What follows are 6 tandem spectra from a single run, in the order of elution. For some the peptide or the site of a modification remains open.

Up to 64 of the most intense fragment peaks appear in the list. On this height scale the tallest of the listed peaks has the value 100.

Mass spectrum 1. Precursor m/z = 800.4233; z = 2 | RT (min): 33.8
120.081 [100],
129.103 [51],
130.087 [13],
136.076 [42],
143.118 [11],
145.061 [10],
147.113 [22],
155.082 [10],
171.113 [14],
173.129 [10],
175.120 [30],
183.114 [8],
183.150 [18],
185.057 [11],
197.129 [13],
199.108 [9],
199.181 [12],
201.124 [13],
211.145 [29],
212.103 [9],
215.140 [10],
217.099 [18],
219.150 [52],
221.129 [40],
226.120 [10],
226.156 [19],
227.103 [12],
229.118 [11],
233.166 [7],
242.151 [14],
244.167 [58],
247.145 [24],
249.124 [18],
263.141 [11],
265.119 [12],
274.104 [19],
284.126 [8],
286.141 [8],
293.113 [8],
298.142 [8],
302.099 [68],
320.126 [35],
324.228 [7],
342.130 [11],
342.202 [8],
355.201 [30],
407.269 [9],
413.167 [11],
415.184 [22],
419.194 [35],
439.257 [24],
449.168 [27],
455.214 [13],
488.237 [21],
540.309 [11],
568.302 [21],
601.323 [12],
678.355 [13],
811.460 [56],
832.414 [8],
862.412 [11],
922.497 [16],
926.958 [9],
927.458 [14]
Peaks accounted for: 120.081 [F immonium], 244.167 [y2], 811.460 [y7], 219.150 [a2], 129.103 [y1-H2O], 419.194 [b3], 355.201 [y3-H2O], 449.168 [internal FD(cam)E], 247.145 [b2], 439.257 [internal PLID], 415.184 [internal D(cam)EL], 147.113 [y1], 488.237 [y4], 568.302 [internal PLIDE], 226.156 [y2-H2O], 922.497 [y8-NH3], 130.087 [y1-NH3], 455.214 [internal IDEP], 601.323 [y5], 342.130 [internal DEP], 342.202 [internal LID], 324.228 [internal PLI]
Peptide candidates:
1. VFD(cam)ELQPLIDEPK 40%
2. (cam)-VFDELQPLIDEPK 30%
Positional isomers that this scan does not fully resolve.

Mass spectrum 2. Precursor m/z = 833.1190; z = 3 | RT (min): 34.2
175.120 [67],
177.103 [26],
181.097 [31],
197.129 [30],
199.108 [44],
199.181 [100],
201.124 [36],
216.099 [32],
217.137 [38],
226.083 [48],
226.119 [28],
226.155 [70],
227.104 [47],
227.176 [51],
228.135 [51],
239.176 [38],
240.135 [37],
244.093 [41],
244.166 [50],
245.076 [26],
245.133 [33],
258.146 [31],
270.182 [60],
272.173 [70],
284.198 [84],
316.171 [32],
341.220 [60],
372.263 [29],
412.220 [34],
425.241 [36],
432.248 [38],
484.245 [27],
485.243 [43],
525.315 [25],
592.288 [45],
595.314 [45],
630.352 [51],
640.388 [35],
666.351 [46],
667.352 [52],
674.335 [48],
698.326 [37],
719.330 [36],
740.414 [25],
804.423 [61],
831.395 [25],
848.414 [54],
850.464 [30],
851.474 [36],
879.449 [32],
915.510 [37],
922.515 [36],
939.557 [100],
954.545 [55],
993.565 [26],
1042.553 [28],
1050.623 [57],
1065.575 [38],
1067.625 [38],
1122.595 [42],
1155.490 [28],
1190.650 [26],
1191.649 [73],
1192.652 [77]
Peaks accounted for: none
Peptide candidates: no peptide assigned

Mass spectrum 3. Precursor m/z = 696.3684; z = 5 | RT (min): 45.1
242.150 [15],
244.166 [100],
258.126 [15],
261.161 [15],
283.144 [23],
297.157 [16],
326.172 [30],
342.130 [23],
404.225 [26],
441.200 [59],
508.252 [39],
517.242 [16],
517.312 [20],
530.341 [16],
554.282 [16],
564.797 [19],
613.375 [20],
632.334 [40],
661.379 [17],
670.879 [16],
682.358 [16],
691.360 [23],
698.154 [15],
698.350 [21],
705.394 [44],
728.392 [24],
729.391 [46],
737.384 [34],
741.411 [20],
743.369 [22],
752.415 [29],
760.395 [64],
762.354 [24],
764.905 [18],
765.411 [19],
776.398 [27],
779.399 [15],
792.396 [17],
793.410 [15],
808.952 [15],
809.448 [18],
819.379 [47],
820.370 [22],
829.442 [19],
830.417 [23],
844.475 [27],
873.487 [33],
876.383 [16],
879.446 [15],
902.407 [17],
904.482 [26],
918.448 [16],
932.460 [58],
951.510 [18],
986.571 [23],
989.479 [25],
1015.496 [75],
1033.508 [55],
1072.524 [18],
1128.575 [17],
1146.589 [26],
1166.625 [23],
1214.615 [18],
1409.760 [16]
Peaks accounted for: none
Peptide candidates: unknown

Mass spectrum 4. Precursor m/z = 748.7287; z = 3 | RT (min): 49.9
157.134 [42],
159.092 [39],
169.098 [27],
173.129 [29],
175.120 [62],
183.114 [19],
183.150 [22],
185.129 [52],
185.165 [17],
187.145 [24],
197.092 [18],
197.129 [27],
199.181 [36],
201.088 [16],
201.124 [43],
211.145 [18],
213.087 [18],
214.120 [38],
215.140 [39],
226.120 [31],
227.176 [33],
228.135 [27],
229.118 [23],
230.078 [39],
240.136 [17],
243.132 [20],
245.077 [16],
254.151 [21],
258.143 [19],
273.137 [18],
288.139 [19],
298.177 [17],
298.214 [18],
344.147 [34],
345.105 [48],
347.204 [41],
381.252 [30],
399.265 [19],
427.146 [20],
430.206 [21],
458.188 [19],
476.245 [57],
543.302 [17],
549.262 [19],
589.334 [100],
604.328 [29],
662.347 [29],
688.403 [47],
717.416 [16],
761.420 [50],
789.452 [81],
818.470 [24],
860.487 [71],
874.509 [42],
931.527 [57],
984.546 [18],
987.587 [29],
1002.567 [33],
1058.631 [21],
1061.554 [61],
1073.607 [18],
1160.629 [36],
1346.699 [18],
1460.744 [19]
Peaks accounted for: 1061.554 [y9], 476.245 [y4], 159.092 [W immonium], 214.120 [b2], 1160.629 [y10], 604.328 [y5], 818.470 [y7], 427.146 [b4-NH3], 1460.744 [y12], 258.143 [y2-H2O], 197.092 [b2-NH3], 1346.699 [y11], 717.416 [y6]
Peptide candidates:
1. VNDDIIINWVNETLKEAEK picked at isotope +1 99%
Source protein: Lymphocyte cytosolic protein 1 (LCP1, H0UXD2) | Protein positions: 516-534 | Residues whose order the peaks leave open: V1-N2, D3-I7, N11-E12, E16-K19

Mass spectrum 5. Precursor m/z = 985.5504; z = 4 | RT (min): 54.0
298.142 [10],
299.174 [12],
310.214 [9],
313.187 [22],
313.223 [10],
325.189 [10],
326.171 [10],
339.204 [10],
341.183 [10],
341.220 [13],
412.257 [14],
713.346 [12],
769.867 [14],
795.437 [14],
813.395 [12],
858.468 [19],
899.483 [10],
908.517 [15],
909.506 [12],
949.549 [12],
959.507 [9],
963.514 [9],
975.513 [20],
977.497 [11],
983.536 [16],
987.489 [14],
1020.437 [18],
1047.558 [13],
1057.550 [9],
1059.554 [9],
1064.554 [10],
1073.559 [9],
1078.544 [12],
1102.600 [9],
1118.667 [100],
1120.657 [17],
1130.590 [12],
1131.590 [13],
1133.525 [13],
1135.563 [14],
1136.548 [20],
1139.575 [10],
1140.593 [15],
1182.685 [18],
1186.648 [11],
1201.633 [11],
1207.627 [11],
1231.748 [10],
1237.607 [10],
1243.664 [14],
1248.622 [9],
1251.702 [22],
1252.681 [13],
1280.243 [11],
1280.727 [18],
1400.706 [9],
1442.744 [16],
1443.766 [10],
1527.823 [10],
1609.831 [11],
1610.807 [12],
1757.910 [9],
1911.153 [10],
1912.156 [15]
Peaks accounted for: 1118.667 [y10], 908.517 [y8], 1912.156 [y17 iso1], 412.257 [b5], 795.437 [y7], 341.220 [b4], 1280.243 [y23²⁺], 1911.153 [y17], 313.223 [a4], 1231.748 [y11], 325.189 [internal PQV]
Peptide candidates:
1. ALGVALLAC(cam)FC(cam)SDPELATHPQVLNKIPILSTFLTAR picked at isotope +2 60%

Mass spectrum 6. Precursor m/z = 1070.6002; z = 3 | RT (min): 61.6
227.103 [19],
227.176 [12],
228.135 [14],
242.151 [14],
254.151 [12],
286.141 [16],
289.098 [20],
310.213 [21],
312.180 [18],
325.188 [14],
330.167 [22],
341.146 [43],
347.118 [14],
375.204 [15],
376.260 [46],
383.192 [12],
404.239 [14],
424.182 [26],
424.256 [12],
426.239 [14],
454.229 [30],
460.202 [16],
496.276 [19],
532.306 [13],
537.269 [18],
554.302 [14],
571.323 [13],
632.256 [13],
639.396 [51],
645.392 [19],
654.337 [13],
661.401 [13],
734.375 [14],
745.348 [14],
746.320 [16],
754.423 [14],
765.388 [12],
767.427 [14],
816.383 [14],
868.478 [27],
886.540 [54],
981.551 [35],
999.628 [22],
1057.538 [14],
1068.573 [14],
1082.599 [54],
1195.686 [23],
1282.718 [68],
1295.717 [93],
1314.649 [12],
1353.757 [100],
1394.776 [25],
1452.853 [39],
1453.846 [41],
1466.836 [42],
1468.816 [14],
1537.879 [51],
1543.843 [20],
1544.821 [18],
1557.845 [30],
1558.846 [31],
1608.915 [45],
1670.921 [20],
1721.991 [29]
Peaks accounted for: 886.540 [y9], 1453.846 [y14 iso1], 1452.853 [y14], 999.628 [y10], 645.392 [y6], 532.306 [y5], 765.388 [b8-H2O]
Peptide candidates:
1. DIPDGATILVGGFGLC(cam)GIPENLIGALLQTGVK picked at isotope +1 55%

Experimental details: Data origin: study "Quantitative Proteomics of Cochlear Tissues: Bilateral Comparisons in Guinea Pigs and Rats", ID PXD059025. The study covers Rattus norvegicus and Cavia porcellus. The sample: run type: fraction series; material: cochlea (whole tissue); health: healthy; extract: SDS-PAGE in-gel trypsin digest; fraction: gel slice 4. Cleavage enzyme: trypsin. How were the spectra acquired? On Q Exactive, using HCD.